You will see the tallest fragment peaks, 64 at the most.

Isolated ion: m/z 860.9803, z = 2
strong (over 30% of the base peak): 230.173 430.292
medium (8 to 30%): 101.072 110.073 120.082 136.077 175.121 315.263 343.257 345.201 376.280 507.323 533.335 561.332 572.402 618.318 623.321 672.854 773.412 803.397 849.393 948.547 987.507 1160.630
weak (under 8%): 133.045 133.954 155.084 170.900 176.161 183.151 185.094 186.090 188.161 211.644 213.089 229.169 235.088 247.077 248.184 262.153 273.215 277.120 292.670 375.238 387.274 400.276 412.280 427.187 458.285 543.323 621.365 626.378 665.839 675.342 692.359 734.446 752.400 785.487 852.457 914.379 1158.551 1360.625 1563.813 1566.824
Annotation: y1 +K[+229.1629] (376.28), y2 +M (507.32), y3 +N (621.37), y4 +L (734.45), y6 +VD (948.55), y8 +PD (1160.63), b1 +[+229.1629]-I (343.26), b2 +S (430.29), b3 +M (561.33), b5 +PD (773.41), b7 +VD (987.51), b2-H2O (412.28), b3-H2O (543.32), a1 (315.26), a3 (533.34), p-NH3++ (852.46), internal PDVD (427.19), tag ion (230.17)
ID: [+229.1629]-ISMPDVDLNMK[+229.1629]
Est. probability: 0.99
PTMs: a TMT 6/10/11-plex tag on the N-terminus and a TMT 6/10/11-plex tag on K11
Molecular formula: C69[13C]8H131N15[15N]2O22S2
Theoretical neutral mass: 1719.9305 Da
Mass error: +9.0 ppm
Backbone bonds with an ion: 8 of 10
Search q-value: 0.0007
Protein match: AHNAK nucleoprotein (Ahnak, E9Q616)
Residues: 1194-1204
Observed mass: 1719.946 Da
Residues the ladder does not order: P4-D5, V6-D7

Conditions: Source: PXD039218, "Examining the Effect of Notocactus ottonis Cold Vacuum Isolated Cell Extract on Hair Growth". Skin proteins extracted, FASP trypsin digestion, TMT 10-plex labelling, basic pH reversed-phase stage-tip fractionation into 12 fractions, LC-MS/MS on Q Exactive. Experimental condition: organism: Mus musculus; material: skin; treatment: vehicle (propylene glycol, ethanol, water); time: 1 week; fraction: 4. Proteins were cut into peptides with trypsin. Setup: Q Exactive, HCD.